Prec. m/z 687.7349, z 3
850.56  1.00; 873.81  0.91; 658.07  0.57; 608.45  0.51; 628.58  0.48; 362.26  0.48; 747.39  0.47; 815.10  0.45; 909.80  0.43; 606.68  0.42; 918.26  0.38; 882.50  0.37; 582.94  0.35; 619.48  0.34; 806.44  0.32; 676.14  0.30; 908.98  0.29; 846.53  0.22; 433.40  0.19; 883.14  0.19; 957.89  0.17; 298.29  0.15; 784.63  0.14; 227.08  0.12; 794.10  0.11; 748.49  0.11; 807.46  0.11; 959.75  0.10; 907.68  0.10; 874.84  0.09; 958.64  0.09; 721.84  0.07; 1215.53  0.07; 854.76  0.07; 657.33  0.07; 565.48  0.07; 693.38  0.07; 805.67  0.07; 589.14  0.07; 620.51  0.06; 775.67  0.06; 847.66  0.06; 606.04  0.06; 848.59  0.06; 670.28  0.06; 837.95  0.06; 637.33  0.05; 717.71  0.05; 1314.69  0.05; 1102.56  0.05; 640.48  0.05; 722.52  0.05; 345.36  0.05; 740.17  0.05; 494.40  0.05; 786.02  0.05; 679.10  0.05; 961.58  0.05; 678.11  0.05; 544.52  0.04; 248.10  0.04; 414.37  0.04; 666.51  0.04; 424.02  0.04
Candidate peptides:
  ILAPVAQIPAQLVQWANTK [99%]
Mods: none; Chemical formula: C96H157N25O25; Error: +2.2 ppm; Matched intensity: 68%; Backbone bonds with an ion: 15 of 18; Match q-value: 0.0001
Peak labels: 227.08 (b2), 248.10 (y2), 298.29 (b3), 362.26 (y3), 424.02 (y7²⁺), 433.40 (y4), 494.40 (b5), 544.52 (y9²⁺), 565.48 (b6), 608.45 (b12²⁺), 619.48 (y5), 620.51 (y5 iso1), 628.58 (y11²⁺), 658.07 (b13²⁺), 676.14 (y12-H2O²⁺), 693.38 (b7), 747.39 (y6), 748.49 (y6 iso1), 775.67 (y14-H2O²⁺), 784.63 (y14²⁺), 806.44 (b8), 807.46 (b8 iso1), 815.10 (b15²⁺), 846.53 (y7), 847.66 (y7 iso1), 850.56 (b16²⁺), 882.50 (y16²⁺), 907.68 (b17²⁺), 908.98 (y17-H2O²⁺), 918.26 (y17²⁺), 957.89 (b18²⁺), 959.75 (y8), 1102.56 (b11), 1314.69 (b13)

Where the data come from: The study covers Bathymodiolus thermophilus and Bathymodiolus azoricus. The proteins underwent trypsin digestion. Fragments were measured at unit resolution, so match them within 0.5 m/z.